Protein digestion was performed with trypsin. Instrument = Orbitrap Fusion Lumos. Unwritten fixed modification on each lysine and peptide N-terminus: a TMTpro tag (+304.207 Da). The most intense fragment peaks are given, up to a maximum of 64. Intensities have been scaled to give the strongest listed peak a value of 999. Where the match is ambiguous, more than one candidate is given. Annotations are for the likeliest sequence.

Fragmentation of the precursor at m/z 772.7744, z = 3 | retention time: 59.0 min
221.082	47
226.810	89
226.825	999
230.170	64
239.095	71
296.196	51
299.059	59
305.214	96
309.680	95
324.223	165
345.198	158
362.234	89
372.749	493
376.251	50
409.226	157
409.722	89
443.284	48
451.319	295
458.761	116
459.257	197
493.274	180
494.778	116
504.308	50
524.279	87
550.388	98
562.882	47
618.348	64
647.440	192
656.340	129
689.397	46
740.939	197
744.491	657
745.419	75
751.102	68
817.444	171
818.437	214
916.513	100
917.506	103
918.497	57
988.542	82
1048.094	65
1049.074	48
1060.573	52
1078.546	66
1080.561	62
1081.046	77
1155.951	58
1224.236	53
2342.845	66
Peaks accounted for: 305.214 [intact tag], 324.223 [y(3) 2+], 372.749 [y(4) 2+], 376.251 [b(1)], 451.319 [y(1)], 504.308 [b(2)], 550.388 [y(2)], 618.348 [b(3)], 647.440 [y(3)], 689.397 [b(4)], 740.939 [y(13)-H2O 2+], 744.491 [y(4)], 818.437 [b(5)], 917.506 [b(6)], 988.542 [b(7)]
Ranked matches:
* AQNAQ(deam)VAAGQLGGTPPVK (confidence 50%)
* AQNAQVAAGQ(deam)LGGTPPVK (confidence 20%)
* other (confidence 30%)
Measured neutral mass: 2315.301 Da